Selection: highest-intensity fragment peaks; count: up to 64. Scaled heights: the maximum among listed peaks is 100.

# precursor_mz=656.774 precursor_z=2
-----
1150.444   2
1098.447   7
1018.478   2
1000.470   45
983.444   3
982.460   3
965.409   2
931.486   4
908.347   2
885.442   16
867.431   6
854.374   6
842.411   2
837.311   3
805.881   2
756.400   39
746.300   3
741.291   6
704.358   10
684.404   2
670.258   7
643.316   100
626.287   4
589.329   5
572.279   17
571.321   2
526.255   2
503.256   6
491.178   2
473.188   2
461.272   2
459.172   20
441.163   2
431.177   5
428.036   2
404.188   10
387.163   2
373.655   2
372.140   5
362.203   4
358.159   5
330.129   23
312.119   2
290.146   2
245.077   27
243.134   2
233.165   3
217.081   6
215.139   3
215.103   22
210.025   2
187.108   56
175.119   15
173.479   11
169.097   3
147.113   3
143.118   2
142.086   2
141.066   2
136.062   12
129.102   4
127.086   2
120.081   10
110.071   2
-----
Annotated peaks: 175.12 -> y1 | 290.15 -> y2 | 404.19 -> y3 | 503.26 -> y4 | 670.26 -> y5 | 741.29 -> y6 | 854.37 -> y7 | 1098.45 -> y9 | 215.10 -> b2 | 330.13 -> b3 | 459.17 -> b4 | 387.16 -> y3-NH3 | 572.28 -> y5-H3PO4 | 643.32 -> y6-H3PO4 | 756.40 -> y7-H3PO4 | 885.44 -> y8-H3PO4 | 965.41 -> y8-H2O | 1000.47 -> y9-H3PO4 | 312.12 -> b3-H2O | 441.16 -> b4-H2O | 187.11 -> a2 | 431.18 -> a4 | 215.14 -> int(EI-CO) | 217.08 -> int(DE-CO) | 243.13 -> int(EI) | 245.08 -> int(DE) | 358.16 -> int(DEI)
Proposed sequence: DVDEIAS[Phospho]VNDR
Conf.: 0.99
Mods: phosphorylation on S7
Chemical formula: C49H82N15O25P
Species: Alicyclobacillus acidoterrestris
Neutral mass: 1311.533 Da

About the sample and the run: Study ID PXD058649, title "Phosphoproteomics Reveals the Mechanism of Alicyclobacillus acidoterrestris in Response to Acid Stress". Sample organism: Alicyclobacillus acidoterrestris. Sample details: material: cells; medium: AAM medium. The peptides come from proteins digested with trypsin. Instrument and fragmentation method: Q Exactive HF, HCD.